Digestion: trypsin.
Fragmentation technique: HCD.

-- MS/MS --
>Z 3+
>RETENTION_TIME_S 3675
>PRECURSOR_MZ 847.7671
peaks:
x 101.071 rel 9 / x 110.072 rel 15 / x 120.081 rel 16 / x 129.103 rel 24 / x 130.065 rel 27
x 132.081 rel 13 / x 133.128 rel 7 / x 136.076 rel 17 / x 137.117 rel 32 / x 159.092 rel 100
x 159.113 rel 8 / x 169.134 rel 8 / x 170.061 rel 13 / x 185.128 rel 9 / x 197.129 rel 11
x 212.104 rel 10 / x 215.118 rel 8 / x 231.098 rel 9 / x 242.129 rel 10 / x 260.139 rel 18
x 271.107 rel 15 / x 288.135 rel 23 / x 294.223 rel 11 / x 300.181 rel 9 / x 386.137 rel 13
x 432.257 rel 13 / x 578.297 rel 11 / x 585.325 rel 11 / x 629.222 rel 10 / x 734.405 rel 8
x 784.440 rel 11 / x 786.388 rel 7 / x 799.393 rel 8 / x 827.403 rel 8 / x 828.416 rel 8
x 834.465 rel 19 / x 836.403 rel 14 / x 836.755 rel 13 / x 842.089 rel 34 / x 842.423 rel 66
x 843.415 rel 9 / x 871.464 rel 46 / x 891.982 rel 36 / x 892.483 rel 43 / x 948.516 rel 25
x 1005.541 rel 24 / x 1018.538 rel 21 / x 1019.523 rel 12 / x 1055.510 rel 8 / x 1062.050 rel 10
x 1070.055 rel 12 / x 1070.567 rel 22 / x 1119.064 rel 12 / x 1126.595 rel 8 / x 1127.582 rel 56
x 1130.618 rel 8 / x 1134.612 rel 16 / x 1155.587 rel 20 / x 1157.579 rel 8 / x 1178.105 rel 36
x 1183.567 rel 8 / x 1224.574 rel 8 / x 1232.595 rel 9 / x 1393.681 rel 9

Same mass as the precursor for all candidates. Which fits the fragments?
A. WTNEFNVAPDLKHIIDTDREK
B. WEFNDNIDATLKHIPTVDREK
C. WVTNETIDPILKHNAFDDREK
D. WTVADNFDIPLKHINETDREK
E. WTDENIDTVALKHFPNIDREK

Answer: E (WTDENIDTVALKHFPNIDREK).

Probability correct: 0.99
Ion assignments: y(3) 432.257, y(7) 871.464, y(8) 1018.538, y(9) 1155.587, y(9)^2+ 578.297, y(12)^2+ 734.405, y(14)^2+ 834.465, y(15)^2+ 891.982, y(16)^2+ 948.516, y(17)^2+ 1005.541, y(18)^2+ 1070.055, y(19)^2+ 1127.582, y(20)^2+ 1178.105, b(2) 288.135, b(18)^2+ 1055.510, y(1)-H2O 129.103, y(19)-NH3^2+ 1119.064, b(5)-NH3 629.222, b(14)-NH3^2+ 827.403, a(2) 260.139, p-NH3^3+ 842.089, int. AL 185.128, int. PN 212.104, H immonium 110.072, F immonium 120.081, W immonium 159.092, p-NH3^3+ isotope 842.423, y(15)^2+ isotope 892.483